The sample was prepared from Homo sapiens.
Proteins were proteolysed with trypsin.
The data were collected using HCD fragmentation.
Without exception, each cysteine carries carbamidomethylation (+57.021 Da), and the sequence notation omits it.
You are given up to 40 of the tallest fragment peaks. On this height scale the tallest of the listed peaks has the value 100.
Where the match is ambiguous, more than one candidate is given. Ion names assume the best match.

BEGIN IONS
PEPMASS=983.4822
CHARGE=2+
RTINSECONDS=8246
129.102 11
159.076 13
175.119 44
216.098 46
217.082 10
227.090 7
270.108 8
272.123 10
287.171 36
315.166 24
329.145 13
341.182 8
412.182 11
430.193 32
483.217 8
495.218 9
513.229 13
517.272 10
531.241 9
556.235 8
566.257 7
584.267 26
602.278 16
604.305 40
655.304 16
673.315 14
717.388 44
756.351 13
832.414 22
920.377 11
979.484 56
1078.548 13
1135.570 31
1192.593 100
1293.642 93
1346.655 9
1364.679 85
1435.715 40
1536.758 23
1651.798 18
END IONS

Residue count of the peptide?
Residues: 20.

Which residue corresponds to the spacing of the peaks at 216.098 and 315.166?
A residue mass of 99.068, that of valine (V), matches the observed gap of 99.068.

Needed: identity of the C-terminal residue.
That is arginine (R).

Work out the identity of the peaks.
y1 +R = 175.119, y4 +NLD = 517.272, y5 +S = 604.305, y6 +I = 717.388, y7 +D = 832.414, y8 +F = 979.484, y9 +V = 1078.548, y10 +G = 1135.570, y11 +G = 1192.593, y12 +T = 1293.642, y13 +A = 1364.679, y14 +A = 1435.715, y15 +T = 1536.758, y16 +D = 1651.798, b2 +TG = 159.076, b3 +G = 216.098, b4 +V = 315.166, b5 +D = 430.193, b6 +T = 531.241, b7 +A = 602.278, b8 +A = 673.315, b5-H2O = 412.182, b6-H2O = 513.229, b7-H2O = 584.267, b8-H2O = 655.304, b9-H2O = 756.351, a4 = 287.171, internal-DT = 217.082, internal-GVD = 272.123, internal-GGVD = 329.145

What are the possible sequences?
1. TGGVDTAATGGVFDISNLDR [high]

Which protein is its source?
Creatine kinase U-type, mitochondrial (CKMT1A, P12532), residues 355 to 374.